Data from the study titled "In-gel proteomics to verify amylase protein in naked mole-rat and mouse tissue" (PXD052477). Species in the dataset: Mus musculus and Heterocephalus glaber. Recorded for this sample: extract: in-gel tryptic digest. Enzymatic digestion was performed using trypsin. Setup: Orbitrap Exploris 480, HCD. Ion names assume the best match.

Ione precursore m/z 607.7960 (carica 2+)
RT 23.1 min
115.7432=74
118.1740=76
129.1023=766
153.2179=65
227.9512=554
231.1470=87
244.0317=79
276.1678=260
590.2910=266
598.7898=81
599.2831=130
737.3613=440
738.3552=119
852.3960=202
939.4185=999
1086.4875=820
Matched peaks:
590.2910  y5
737.3613  y6 +F
852.3960  y7 +D
1086.4875  y9 +FS
276.1678  b2 +KF
939.4185  b8
598.7898  precursor-H2O^2
599.2831  precursor-NH3^2
Top hit: KFSDFGQETR
Match confidence: high
Other contenders: n/a
PTMs: none; Elemental formula: C53H79N15O18; Theoretical neutral mass: 1213.5728 Da; Precursor mass error: +3.9 ppm; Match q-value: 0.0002; Measured neutral mass: 1213.577 Da; Residues the ladder does not order: G6-E8, T9-R10